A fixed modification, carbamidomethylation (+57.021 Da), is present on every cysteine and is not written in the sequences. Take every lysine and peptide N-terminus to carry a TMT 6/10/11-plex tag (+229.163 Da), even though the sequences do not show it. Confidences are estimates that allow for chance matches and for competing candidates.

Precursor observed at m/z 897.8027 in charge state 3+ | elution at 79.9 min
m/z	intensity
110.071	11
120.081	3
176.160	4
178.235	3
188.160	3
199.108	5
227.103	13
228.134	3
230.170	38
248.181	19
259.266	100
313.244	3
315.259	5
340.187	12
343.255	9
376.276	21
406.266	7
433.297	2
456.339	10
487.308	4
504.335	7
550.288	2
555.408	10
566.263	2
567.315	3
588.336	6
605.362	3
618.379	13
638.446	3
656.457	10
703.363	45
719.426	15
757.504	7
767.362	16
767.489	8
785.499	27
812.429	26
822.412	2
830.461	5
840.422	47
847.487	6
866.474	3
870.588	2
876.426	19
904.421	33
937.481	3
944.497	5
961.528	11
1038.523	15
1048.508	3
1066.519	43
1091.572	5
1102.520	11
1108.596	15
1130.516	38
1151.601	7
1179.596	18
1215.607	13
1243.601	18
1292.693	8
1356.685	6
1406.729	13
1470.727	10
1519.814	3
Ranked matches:
1. M[Oxidation]FQDHPELLNIFNQTNQK (confidence 0.99)
Chemical formula: C114[13C]8H189N29[15N]2O35S | Calculated monoisotopic mass: 2690.3892 Da | Share of listed intensity explained: 62% | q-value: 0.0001 | Measured neutral mass: 2690.386 Da | Order not shown by the fragments: M1-D4, P6-E7
Interpreted peaks: {"imm(H)": 110.071, "imm(F)": 120.081, "whole tag": 230.170, "int(PEL)": 340.187, "y1": 376.276, "y2-NH3": 487.308, "y2": 504.335, "int(PELLN)": 567.315, "b3-CH4SO": 588.336, "y3": 618.379, "b4-CH4SO": 703.363, "y4": 719.426, "b4": 767.362, "y5-NH3": 830.461, "b5-CH4SO": 840.422, "y5": 847.487, "a5": 876.426, "b5": 904.421, "b6-CH4SO": 937.481, "y6-NH3": 944.497, "y6": 961.528, "b7-CH4SO": 1066.519, "y7-NH3": 1091.572, "a7": 1102.520, "y7": 1108.596, "b7": 1130.516, "b8-CH4SO": 1179.596, "a8": 1215.607, "b8": 1243.601, "b9-CH4SO": 1292.693, "b9": 1356.685, "b10-CH4SO": 1406.729, "b10": 1470.727, "b11-CH4SO": 1519.814}

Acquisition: This sample is of Bacillus subtilis PY79 origin. Experimental condition: strain: PY79; material: mature spores; extract: high pH reversed-phase peptide fraction; fraction: 6. Protease for the digest: trypsin. MS instrument: Orbitrap Fusion.